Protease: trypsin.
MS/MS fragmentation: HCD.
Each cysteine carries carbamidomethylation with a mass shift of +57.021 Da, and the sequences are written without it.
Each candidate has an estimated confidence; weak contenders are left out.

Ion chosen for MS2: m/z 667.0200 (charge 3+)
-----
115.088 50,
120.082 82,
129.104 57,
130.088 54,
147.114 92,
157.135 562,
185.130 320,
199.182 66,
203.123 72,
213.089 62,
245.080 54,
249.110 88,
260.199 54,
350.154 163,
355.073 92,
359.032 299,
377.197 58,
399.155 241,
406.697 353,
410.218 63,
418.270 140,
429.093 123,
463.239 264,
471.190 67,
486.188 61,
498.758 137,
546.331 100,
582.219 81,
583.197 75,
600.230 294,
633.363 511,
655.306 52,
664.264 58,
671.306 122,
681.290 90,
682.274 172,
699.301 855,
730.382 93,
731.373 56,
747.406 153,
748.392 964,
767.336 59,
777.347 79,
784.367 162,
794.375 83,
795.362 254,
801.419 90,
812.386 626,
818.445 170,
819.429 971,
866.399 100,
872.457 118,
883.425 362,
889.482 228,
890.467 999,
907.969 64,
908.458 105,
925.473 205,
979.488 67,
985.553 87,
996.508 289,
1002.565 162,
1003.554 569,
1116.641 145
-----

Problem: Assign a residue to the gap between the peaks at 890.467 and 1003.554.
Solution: The gap amounts to 113.087; the matching residue is leucine or isoleucine (L/I) at residue mass 113.084.

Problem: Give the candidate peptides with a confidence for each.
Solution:
- ALPDGESNVLIAAN(+0.98)SQGTIK 0.99

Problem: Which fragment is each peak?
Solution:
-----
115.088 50 [none],
120.082 82 [none],
129.104 57 [y1-H2O],
130.088 54 [y1-NH3],
147.114 92 [y1],
157.135 562 [a2],
185.130 320 [b2],
199.182 66 [none],
203.123 72 [none],
213.089 62 [PD internal],
245.080 54 [none],
249.110 88 [none],
260.199 54 [y2],
350.154 163 [none],
355.073 92 [none],
359.032 299 [none],
377.197 58 [none],
399.155 241 [PDGE internal],
406.697 353 [none],
410.218 63 [y8^2],
418.270 140 [y4],
429.093 123 [none],
463.239 264 [none],
471.190 67 [none],
486.188 61 [PDGES internal],
498.758 137 [none],
546.331 100 [y5],
582.219 81 [none],
583.197 75 [none],
600.230 294 [PDGESN internal],
633.363 511 [y6],
655.306 52 [none],
664.264 58 [none],
671.306 122 [none],
681.290 90 [none],
682.274 172 [none],
699.301 855 [none],
730.382 93 [y7-H2O],
731.373 56 [none],
747.406 153 [none],
748.392 964 [y7],
767.336 59 [b8-NH3],
777.347 79 [none],
784.367 162 [none],
794.375 83 [none],
795.362 254 [none],
801.419 90 [y8-H2O],
812.386 626 [none],
818.445 170 [none],
819.429 971 [y8],
866.399 100 [b9-NH3],
872.457 118 [y9-H2O],
883.425 362 [b9],
889.482 228 [none],
890.467 999 [y9],
907.969 64 [y18^2],
908.458 105 [none],
925.473 205 [none],
979.488 67 [b10-NH3],
985.553 87 [none],
996.508 289 [b10],
1002.565 162 [none],
1003.554 569 [y10],
1116.641 145 [y11]
-----

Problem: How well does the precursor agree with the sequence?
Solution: The calculated m/z comes out at 667.0163, for an error of +5.6 ppm.

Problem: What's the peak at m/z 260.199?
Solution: m/z: 260.199 | Ion: y2 | Description: the last 2 residues (IK), charge 1+